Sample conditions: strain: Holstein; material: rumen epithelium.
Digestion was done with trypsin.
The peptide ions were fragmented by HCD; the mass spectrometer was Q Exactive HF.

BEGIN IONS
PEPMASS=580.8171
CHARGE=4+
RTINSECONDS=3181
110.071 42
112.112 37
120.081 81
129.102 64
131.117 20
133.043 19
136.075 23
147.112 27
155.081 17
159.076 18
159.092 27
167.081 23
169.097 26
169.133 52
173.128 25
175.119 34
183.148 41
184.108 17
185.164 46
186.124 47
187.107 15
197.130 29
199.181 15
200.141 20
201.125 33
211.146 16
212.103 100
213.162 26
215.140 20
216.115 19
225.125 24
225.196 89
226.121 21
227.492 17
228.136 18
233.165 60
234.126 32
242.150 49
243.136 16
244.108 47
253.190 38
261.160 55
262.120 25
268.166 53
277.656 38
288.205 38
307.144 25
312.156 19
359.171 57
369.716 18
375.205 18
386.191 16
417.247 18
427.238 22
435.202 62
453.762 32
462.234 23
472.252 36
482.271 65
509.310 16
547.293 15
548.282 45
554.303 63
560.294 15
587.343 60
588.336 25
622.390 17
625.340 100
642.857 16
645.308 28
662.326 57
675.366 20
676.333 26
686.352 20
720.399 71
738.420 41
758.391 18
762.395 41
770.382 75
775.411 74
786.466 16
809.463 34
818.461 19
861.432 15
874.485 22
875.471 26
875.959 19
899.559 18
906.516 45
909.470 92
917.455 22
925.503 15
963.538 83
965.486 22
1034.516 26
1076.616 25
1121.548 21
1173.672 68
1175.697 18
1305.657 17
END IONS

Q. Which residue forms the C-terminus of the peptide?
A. Arginine, i.e. R.

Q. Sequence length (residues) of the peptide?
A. Its length is 21 residues.

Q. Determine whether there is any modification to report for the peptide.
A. No, nothing to report.

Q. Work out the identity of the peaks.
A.
- 175.119: y_1 +R
- 288.205: y_2 +L
- 417.247: y_3 +E
- 554.303: y_4 +H
- 277.656: y_4^2
- 625.340: y_5 +A
- 738.420: y_6 +L
- 369.716: y_6^2
- 809.463: y_7 +A
- 906.516: y_8 +P
- 453.762: y_8^2
- 963.538: y_9 +G
- 482.271: y_9^2
- 1076.616: y_10 +L
- 1173.672: y_11 +P
- 587.343: y_11^2
- 875.471: y_16^2
- 212.103: b_2 +PN
- 359.171: b_3 +F
- 472.252: b_4 +L
- 686.352: b_6 +VD
- 642.857: y_12-H2O^2
- 184.108: a_2
- 268.166: int. PLG
- 375.205: int. NFL
- 462.234: int. FGKE
- 110.071: immonium H
- 120.081: immonium F

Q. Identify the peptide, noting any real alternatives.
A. PNFLVDFGKEPLGPALAHELR
How sure: 99%
Other candidates: none

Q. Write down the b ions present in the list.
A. b2, b3, b4 and b6.